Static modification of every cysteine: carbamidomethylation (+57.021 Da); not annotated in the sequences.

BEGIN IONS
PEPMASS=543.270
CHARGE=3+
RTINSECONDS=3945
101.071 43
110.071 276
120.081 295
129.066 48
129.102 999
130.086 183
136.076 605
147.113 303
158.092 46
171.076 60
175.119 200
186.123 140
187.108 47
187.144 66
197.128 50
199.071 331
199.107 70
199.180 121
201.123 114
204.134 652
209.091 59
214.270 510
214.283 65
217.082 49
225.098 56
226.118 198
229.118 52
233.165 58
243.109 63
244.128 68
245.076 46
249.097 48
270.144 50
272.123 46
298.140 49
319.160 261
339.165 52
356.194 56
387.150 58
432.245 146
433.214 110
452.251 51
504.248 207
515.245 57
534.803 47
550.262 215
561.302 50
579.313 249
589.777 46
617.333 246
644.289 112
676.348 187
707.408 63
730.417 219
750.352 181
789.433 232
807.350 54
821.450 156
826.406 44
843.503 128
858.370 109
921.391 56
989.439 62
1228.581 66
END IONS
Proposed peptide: KDGVDEYNKFIDGK (confidence 99%)
Modifications: none | Molecular formula: C72H110N18O25 | Backbone bonds with an ion: 12 of 13 | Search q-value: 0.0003 | Measured neutral mass: 1626.788 Da
Labelled peaks:
y1-H2O	129.102
y2	204.134
imm. Y	136.076
y1	147.113
imm. F	120.081
y3	319.160
y5	579.313
b2-H2O	226.118
y1-NH3	130.086
y13^2	750.352
y7	821.450
y4	432.245
y2-H2O	186.123
internal-ID-CO	201.123
b6	644.289
b2	244.128
y10	1228.581
y6	707.408
internal-DGVD	387.150
b5	515.245
b8	921.391
b7	807.350
internal-ID	229.118
y5-H2O	561.302
internal-DE-CO	217.082
y2-NH3	187.108
internal-DGV	272.123
b10-H2O^2	589.777
internal-DE	245.076

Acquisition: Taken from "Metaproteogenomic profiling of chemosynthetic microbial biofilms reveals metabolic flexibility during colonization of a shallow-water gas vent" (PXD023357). Proteolytic enzyme: trypsin.